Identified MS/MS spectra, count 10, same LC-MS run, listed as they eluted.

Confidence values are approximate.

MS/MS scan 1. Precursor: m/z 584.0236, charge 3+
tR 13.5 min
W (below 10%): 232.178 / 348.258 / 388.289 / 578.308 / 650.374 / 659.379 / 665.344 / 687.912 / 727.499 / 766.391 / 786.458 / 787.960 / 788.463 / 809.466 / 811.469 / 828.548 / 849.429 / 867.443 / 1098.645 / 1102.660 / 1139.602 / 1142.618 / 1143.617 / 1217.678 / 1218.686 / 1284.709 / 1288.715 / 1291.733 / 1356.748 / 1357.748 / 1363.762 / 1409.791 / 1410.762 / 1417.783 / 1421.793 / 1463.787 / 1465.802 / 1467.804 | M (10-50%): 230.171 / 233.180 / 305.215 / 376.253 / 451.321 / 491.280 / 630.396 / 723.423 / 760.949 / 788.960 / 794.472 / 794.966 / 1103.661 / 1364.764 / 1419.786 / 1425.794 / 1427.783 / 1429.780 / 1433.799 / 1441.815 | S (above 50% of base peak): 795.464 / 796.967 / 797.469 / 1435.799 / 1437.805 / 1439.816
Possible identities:
#1 (tmtpro)-ADSSTTK(tmtpro)K(tmtpro)	probable, 90%
Cleavages seen: 7 of 7
From protein: Protein DEK (DEK, P35659)
Protein's organism: Homo sapiens
Observed mass: 1749.049 Da
Ions assigned: 305.215: whole tag, 348.258: a1, 376.253: b1, 451.321: y1, 491.280: b2, 578.308: b3, 630.396: y6++, 650.374: b7++, 665.344: b4, 687.912: y7++, 766.391: b5, 849.429: b6-H2O, 867.443: b6

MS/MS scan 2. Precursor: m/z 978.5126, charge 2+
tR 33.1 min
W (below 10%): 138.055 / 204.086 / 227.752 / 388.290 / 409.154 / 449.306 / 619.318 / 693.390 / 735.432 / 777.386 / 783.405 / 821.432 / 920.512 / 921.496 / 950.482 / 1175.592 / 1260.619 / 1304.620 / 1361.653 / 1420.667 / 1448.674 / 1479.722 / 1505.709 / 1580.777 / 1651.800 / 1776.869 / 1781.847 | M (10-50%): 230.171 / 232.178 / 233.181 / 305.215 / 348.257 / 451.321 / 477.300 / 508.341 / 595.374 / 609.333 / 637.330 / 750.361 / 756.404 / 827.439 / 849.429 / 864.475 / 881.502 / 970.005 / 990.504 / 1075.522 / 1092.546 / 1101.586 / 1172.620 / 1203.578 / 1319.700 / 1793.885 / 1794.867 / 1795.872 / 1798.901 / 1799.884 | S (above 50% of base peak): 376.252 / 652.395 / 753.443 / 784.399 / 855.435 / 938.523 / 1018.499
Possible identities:
#1 (tmtpro)-ATC(cam)FAYGQTGSGK(tmtpro)	confident, 99%
Cleavages seen: 12 of 12
Observed mass: 1955.011 Da
Ions assigned: 305.215: whole tag, 348.257: a1, 376.252: b1, 409.154: int(TC(cam)F), 449.306: a2, 451.321: y1, 477.300: b2, 508.341: y2, 595.374: y3, 609.333: a3, 619.318: b3-H2O, 637.330: b3, 652.395: y4, 735.432: y5-H2O, 753.443: y5, 756.404: a4, 784.399: b4, 827.439: a5, 855.435: b5, 864.475: y6-NH3, 881.502: y6, 920.512: y7-H2O, 921.496: y7-NH3, 938.523: y7, 970.005: prec-NH3++, 990.504: a6, 1018.499: b6, 1075.522: b7, 1101.586: y8, 1172.620: y9, 1175.592: a8, 1203.578: b8, 1304.620: b9, 1319.700: y10, 1361.653: b10, 1448.674: b11, 1479.722: y11, 1505.709: b12, 1580.777: y12

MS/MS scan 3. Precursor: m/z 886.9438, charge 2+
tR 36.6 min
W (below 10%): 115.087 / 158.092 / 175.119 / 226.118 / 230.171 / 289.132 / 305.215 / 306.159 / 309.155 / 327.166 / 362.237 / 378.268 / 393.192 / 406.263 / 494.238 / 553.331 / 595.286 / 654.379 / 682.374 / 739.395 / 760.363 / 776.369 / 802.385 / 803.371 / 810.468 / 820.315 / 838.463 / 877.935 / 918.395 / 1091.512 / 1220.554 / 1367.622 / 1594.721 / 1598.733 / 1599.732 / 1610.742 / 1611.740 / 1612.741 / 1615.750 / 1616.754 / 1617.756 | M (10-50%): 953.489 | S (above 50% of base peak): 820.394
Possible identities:
#1 (tmtpro)-TFEGVDPQTTSMR	confident, 99%
Cleavages seen: 11 of 12
From protein: Rab GDP dissociation inhibitor alpha (GDI1, P31150)
Protein's organism: Homo sapiens
Observed mass: 1771.873 Da
Ions assigned: 158.092: y1-NH3, 175.119: y1, 226.118: int(PQ), 289.132: y2-NH3, 305.215: whole tag, 306.159: y2, 309.155: int(PQT-H2O), 327.166: int(PQT), 378.268: a1, 393.192: y3, 406.263: b1, 494.238: y4, 553.331: b2, 595.286: y5, 654.379: a3, 682.374: b3, 739.395: b4, 802.385: y7-H2O, 803.371: y7-NH3, 810.468: a5, 820.394: y7, 838.463: b5, 877.935: prec-H2O++, 918.395: y8-NH3, 953.489: b6, 1091.512: y10, 1220.554: y11, 1367.622: y12

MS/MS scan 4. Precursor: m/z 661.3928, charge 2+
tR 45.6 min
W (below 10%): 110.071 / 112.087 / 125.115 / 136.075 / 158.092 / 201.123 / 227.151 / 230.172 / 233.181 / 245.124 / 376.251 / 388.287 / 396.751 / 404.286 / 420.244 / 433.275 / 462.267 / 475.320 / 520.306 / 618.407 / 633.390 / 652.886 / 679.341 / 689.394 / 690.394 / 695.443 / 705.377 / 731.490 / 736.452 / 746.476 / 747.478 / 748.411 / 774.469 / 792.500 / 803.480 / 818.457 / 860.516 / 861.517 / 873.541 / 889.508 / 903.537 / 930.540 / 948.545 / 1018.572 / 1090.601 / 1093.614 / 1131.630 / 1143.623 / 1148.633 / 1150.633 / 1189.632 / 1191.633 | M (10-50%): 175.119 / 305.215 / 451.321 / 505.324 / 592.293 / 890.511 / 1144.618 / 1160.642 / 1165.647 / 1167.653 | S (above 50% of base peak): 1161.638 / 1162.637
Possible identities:
#1 (tmtpro)-QSILNSLSR	probable, 90%
Cleavages seen: 6 of 8
From protein: RNA cytidine acetyltransferase (NAT10, Q9H0A0)
Protein's organism: Homo sapiens
Observed mass: 1320.771 Da
Ions assigned: 112.087: immonium R-NH3, 158.092: y1-NH3, 175.119: y1, 245.124: y2-NH3, 305.215: whole tag, 433.275: b1, 462.267: y4, 520.306: b2, 633.390: b3, 652.886: prec-NH3++, 689.394: y6, 746.476: b4, 860.516: b5, 889.508: y8

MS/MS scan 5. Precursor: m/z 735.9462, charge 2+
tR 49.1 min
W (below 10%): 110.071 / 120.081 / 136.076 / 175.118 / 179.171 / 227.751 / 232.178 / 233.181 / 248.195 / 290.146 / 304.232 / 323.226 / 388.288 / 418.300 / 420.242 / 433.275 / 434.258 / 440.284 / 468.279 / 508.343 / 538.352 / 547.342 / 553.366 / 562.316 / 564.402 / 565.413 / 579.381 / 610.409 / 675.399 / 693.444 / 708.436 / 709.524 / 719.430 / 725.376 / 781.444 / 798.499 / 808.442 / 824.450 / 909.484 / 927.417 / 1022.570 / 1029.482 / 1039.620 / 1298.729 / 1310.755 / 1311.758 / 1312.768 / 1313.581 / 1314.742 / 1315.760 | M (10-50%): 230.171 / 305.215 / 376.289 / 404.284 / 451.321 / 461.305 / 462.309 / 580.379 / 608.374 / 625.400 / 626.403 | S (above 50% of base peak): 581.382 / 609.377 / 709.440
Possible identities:
#1 (tmtpro)-QEIMTLK(tmtpro)	probable, 90%
Cleavages seen: 5 of 6
From protein: Centromere protein F (CENPF, P49454)
Protein's organism: Homo sapiens
Observed mass: 1469.878 Da
Ions assigned: 305.215: whole tag, 433.275: b1, 451.321: y1, 562.316: b2, 564.402: y2, 675.399: b3

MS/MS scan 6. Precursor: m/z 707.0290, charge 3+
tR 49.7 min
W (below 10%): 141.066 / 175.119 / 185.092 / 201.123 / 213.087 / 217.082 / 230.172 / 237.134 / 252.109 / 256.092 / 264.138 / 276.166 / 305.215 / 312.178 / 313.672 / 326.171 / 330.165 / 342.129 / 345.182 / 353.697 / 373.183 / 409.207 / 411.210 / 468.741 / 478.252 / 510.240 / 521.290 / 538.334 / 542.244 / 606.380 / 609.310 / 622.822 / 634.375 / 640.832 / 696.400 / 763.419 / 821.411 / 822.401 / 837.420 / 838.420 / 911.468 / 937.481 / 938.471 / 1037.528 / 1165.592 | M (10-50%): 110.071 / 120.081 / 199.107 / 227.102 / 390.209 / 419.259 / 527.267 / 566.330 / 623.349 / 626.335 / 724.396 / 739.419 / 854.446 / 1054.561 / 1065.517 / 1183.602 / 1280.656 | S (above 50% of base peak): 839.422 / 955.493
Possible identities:
#1 (tmtpro)-NFGTDPEVTDLVHNTR	confident, 99%
Cleavages seen: 15 of 15
From protein: Carboxypeptidase D (CPD, O75976)
Protein's organism: Homo sapiens
Observed mass: 2118.065 Da
Ions assigned: 110.071: immonium H, 120.081: immonium F, 175.119: y1, 185.092: int(DP-CO), 199.107: int(PE-CO), 201.123: int(VT), 213.087: int(DP), 217.082: int(TD), 227.102: int(PE), 237.134: int(VH), 252.109: int(HN), 264.138: y4++, 276.166: y2, 305.215: whole tag, 313.672: y5++, 326.171: int(PEV), 330.165: int(EVT), 342.129: int(DPE), 373.183: y3-NH3, 390.209: y3, 419.259: b1, 478.252: y8++, 510.240: y4-NH3, 527.267: y4, 538.334: a2, 542.244: int(PEVTD), 566.330: b2, 609.310: y5-NH3, 623.349: b3, 626.335: y5, 640.832: y11++, 696.400: a4, 724.396: b4, 739.419: y6, 821.411: b5-H2O, 822.401: b5-NH3, 837.420: y7-NH3, 839.422: b5, 854.446: y7, 937.481: y8-H2O, 938.471: y8-NH3, 955.493: y8, 1037.528: y9-NH3, 1054.561: y9, 1065.517: b7, 1165.592: y10-H2O, 1183.602: y10, 1280.656: y11

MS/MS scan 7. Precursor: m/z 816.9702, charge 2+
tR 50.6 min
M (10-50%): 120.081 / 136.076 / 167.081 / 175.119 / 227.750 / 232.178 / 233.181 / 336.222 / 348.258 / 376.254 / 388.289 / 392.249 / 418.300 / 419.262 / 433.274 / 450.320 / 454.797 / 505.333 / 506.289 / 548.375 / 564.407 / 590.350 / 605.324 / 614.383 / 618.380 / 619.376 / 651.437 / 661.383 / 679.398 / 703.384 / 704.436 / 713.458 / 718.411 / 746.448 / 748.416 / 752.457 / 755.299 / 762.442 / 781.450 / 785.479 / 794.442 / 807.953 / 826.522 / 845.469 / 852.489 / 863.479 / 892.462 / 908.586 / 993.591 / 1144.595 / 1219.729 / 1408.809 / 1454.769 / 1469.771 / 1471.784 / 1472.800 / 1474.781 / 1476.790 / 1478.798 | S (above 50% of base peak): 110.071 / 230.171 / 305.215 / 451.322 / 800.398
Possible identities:
#1 (tmtpro)-ALEYAC(cam)GIK(tmtpro)	confident, 99%
Cleavages seen: 7 of 8
From protein: Phospholysine phosphohistidine inorganic pyrophosphate phosphatase (LHPP, Q9H008)
Protein's organism: Homo sapiens
Observed mass: 1631.926 Da
Ions assigned: 136.076: immonium Y, 305.215: whole tag, 348.258: a1, 376.254: b1, 451.322: y1, 564.407: y2, 618.380: b3, 781.450: b4, 852.489: b5, 1144.595: y7

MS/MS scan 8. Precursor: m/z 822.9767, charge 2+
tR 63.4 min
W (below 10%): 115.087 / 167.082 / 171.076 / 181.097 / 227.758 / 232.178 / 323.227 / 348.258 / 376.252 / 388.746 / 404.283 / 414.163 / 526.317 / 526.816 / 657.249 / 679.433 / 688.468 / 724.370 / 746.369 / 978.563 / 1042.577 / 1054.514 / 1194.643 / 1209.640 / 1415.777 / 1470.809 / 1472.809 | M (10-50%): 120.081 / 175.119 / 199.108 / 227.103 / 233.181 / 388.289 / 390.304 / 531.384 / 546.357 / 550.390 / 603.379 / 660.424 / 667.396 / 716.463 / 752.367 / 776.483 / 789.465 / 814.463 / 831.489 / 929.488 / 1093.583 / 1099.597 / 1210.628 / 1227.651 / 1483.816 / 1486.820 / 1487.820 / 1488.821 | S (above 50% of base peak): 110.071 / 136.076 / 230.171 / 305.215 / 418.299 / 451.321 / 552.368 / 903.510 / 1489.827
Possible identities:
#1 (tmtpro)-IQGLDFDTK(tmtpro)	confident, 99%
Cleavages seen: 8 of 8
From protein: Girdin (CCDC88A, Q3V6T2)
Protein's organism: Homo sapiens
Observed mass: 1643.939 Da
Ions assigned: 120.081: immonium F, 305.215: whole tag, 390.304: a1, 418.299: b1, 451.321: y1, 546.357: b2, 552.368: y2, 603.379: b3, 667.396: y3, 688.468: a4, 716.463: b4, 814.463: y4, 831.489: b5, 929.488: y5, 978.563: b6, 1042.577: y6, 1093.583: b7, 1099.597: y7, 1194.643: b8, 1209.640: y8-H2O, 1210.628: y8-NH3, 1227.651: y8
Likely also present: (tmtpro)-IIEENITSAAPSNDQDGEYC(cam)PEVK(tmtpro), 4+, precursor 822.66. Ions: 531.384: b2, 550.390: y2, 660.424: b3, 679.433: y3, 776.483: y4, 789.465: b4, 903.510: b5

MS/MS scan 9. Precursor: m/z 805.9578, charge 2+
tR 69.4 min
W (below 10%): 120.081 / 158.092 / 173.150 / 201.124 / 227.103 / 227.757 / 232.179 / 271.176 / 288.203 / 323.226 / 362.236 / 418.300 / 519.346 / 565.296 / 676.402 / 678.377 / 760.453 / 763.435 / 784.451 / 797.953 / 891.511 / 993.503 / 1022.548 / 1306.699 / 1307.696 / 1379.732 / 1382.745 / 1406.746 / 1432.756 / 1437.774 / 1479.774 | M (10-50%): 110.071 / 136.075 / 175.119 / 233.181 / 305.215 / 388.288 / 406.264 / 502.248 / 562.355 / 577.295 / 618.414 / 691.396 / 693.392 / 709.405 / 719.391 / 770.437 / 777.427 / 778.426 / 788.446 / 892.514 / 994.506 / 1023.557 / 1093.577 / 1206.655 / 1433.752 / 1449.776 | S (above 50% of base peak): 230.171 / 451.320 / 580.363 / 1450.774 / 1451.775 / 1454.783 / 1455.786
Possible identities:
#1 (tmtpro)-TLVSEGMLTSLR	probable, 90%
Cleavages seen: 8 of 11
From protein: HMG box transcription factor BBX (BBX, Q8WY36)
Protein's organism: Homo sapiens
Observed mass: 1609.901 Da
Ions assigned: 158.092: y1-NH3, 175.119: y1, 271.176: y2-NH3, 288.203: y2, 305.215: whole tag, 406.264: b1, 519.346: b2, 618.414: b3, 777.427: y7, 891.511: b6, 993.503: y9, 1022.548: b7

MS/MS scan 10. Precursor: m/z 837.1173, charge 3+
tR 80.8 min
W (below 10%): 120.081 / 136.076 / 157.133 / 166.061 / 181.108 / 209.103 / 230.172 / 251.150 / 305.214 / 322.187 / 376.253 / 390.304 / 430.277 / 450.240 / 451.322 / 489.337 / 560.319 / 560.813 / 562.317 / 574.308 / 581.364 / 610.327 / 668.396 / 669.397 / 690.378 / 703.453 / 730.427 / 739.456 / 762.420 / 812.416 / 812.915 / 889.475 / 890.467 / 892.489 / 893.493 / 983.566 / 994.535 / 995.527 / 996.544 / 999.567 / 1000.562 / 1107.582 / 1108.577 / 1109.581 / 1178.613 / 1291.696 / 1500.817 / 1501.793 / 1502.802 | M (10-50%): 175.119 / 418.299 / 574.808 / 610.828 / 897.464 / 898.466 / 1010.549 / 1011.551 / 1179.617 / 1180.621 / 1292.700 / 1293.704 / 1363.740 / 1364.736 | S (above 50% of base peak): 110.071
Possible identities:
#1 (tmtpro)-LYSNDIHAIANTYGIEAALR	confident, 99%
Cleavages seen: 12 of 19
From protein: DNA-directed RNA polymerase I subunit RPA1 (POLR1A, O95602)
Protein's organism: Homo sapiens
Observed mass: 2508.330 Da
Ions assigned: 110.071: immonium H, 136.076: immonium Y, 175.119: y1, 305.214: whole tag, 322.187: int(IHA), 390.304: a1, 418.299: b1, 430.277: y4, 574.308: b7++, 581.364: b2, 668.396: b3, 892.489: y8, 893.493: y8 isotope, 897.464: b5, 1010.549: b6, 1107.582: y10, 1178.613: y11, 1291.696: y12

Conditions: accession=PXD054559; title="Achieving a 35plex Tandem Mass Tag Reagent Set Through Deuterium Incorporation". The sample was obtained from Homo sapiens. Conditions of this sample: material: cells. The digesting enzyme was trypsin. Fragmentation = HCD.